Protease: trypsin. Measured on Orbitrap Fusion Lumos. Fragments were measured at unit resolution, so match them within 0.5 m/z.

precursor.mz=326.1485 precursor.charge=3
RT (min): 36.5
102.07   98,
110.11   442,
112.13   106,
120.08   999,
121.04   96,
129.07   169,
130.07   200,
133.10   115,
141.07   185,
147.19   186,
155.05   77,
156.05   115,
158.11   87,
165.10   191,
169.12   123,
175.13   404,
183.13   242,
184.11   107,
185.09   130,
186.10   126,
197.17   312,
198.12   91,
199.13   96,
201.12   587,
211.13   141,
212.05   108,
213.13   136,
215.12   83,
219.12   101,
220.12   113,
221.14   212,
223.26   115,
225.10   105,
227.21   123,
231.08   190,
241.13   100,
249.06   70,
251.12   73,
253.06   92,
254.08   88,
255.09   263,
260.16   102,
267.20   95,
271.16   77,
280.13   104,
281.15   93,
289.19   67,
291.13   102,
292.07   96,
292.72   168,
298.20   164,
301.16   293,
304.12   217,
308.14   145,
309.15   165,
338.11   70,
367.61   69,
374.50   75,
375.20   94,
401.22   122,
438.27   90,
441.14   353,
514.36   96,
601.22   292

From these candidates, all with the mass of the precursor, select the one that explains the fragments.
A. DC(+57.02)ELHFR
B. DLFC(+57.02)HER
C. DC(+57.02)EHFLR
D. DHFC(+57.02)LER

Pick B, DLFC(+57.02)HER.

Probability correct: 98%
What each peak is: imm. F = 120.08 | a2 = 201.12 | imm. H = 110.11 | y1 = 175.13 | y3 = 441.14 | y4^2 = 301.16 | y4 = 601.22 | y2 = 304.12 | b2-H2O = 211.13 | y5^2 = 374.50